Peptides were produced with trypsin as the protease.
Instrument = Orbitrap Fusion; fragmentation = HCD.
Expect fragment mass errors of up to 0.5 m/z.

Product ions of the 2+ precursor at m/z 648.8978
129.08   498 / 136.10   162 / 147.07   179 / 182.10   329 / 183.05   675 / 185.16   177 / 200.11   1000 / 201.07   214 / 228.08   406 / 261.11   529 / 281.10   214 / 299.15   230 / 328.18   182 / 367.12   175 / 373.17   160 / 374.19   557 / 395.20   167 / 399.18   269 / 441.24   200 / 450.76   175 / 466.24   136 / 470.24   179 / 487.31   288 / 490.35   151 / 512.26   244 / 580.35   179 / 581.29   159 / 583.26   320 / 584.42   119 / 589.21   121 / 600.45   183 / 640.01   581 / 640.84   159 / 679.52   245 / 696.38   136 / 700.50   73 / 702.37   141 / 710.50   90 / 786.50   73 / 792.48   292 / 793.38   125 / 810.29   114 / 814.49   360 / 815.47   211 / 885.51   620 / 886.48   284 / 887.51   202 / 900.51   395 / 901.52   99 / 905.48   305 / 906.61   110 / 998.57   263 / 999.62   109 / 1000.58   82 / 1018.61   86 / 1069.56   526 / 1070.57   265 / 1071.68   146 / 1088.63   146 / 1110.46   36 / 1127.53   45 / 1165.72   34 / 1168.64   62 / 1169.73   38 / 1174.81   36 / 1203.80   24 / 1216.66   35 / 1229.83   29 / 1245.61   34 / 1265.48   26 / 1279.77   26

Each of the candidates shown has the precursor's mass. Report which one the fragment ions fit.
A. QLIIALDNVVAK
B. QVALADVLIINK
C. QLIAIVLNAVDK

B: QVALADVLIINK.

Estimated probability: 99%
Fragment assignments: {"147.07": "y1", "261.11": "y2", "374.19": "y3", "487.31": "y4", "600.45": "y5", "814.49": "y7", "885.51": "y8", "998.57": "y9", "1069.56": "y10", "1168.64": "y11", "228.08": "b2", "299.15": "b3", "810.29": "b8", "129.08": "y1-H2O", "470.24": "y4-NH3", "281.10": "b3-H2O", "395.20": "b4-NH3", "466.24": "b5-NH3", "580.35": "b6-H2O", "792.48": "b8-H2O", "905.48": "b9-H2O", "1018.61": "b10-H2O", "200.11": "a2", "640.01": "precursor-H2O++", "815.47": "y7 13C", "886.48": "y8 13C", "906.61": "b9-H2O 13C", "999.62": "y9 13C", "1070.57": "y10 13C", "1169.73": "y11 13C"}